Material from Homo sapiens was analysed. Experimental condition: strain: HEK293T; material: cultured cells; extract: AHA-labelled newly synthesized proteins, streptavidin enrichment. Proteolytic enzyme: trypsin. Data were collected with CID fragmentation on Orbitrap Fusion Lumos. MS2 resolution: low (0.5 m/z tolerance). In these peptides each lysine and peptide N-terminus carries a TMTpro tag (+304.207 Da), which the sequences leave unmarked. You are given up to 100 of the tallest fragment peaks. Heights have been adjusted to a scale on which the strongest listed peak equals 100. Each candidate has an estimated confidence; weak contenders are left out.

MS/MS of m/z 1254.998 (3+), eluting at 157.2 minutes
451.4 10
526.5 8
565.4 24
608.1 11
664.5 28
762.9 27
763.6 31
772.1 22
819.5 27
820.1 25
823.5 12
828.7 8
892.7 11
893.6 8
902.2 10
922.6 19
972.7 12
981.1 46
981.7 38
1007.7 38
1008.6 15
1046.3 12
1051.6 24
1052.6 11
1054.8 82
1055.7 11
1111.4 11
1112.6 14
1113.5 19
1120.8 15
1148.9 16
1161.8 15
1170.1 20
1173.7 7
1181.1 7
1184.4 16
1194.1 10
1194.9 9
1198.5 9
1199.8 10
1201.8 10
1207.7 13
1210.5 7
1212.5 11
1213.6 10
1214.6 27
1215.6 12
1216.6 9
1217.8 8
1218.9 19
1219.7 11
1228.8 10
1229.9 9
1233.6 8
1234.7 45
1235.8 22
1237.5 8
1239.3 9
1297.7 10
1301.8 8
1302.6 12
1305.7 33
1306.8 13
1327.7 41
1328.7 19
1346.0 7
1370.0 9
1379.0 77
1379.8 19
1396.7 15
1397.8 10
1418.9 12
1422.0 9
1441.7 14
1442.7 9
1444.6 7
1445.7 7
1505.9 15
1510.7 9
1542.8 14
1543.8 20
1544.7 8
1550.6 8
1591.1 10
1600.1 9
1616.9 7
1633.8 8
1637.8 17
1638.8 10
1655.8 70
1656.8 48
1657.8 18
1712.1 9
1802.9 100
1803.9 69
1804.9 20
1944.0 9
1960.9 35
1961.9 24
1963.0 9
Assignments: 451.4 y1; 565.4 y2; 664.5 y3; 763.6 y4; 892.7 y5; 1007.7 y6; 1234.7 y8; 1305.7 y9; 1418.9 y10; 1505.9 y11; 1633.8 y12; 1960.9 y15; 981.1 y15++; 1054.8 y16++; 1111.4 y17++; 1161.8 y18++; 1218.9 y19++; 823.5 b5; 922.6 b6; 1051.6 b7; 526.5 b7++; 1214.6 b8; 1327.7 b9; 1441.7 b10; 1542.8 b11; 1655.8 b12; 828.7 b12++; 1802.9 b13; 1379.0 b22++; 1550.6 b25++; 1600.1 b26++; 1616.9 y12-NH3; 1637.8 b12-H2O; 1591.1 b26-H2O++; 1120.8 y7 or b17-H2O++; 893.6 y5 isotope; 1008.6 y6 isotope; 1052.6 b7 isotope; 1215.6 b8 isotope; 1235.8 y8 isotope; 1306.8 y9 isotope; 1328.7 b9 isotope; 1442.7 b10 isotope; 1656.8 b12 isotope; 1803.9 b13 isotope; 1961.9 y15 isotope
Possible sequences: {"ADFNAVEYINTLFPTEQSLANIDEVVNK": "confident, 99%"}
Elemental formula: C157[13C]14H266N36[15N]4O54
Intensity explained: 64%
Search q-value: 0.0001
Protein: Vacuolar protein sorting-associated protein 53 homolog (VPS53, Q5VIR6)
Protein's organism: Homo sapiens
Stretches of unproven order: A1-A5, P14-E16, N21-I22